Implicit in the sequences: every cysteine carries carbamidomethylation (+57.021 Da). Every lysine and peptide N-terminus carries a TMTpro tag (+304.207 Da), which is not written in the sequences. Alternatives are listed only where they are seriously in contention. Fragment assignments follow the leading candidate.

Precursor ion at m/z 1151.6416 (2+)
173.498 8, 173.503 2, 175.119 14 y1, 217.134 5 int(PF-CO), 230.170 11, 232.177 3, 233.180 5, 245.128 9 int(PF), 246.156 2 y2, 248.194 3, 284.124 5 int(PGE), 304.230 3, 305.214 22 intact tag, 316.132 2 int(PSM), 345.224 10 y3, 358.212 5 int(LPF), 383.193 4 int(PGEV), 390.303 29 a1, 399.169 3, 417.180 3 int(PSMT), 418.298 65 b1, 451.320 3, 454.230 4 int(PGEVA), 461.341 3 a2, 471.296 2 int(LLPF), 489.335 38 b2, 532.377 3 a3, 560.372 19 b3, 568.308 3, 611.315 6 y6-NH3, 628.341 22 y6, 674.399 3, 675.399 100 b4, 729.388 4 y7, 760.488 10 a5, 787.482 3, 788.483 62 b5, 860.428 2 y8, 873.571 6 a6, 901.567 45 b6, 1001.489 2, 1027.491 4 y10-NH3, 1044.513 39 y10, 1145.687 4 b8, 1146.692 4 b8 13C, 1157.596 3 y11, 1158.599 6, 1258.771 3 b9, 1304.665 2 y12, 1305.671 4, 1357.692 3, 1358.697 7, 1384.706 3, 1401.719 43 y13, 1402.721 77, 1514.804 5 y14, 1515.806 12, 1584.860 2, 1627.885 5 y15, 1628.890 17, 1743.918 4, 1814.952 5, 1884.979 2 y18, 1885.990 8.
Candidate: LAADLLPFIPSMTPGEVAR - secure, 99%
Mods: only the fixed ones
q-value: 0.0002
Protein's organism: Rattus norvegicus
Neutral mass: 2301.269 Da
Order taken from the database: P10-S11, P14-E16

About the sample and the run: This sample is of Rattus norvegicus origin. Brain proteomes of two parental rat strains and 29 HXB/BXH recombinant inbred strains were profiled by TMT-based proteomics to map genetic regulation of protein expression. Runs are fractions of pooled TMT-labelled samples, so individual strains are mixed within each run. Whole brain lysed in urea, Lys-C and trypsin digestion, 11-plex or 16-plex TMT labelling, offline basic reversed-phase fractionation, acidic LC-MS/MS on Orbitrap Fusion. Conditions of this sample: material: whole brain. enzyme=trypsin. Fragmentation: HCD; instrument: Orbitrap Fusion.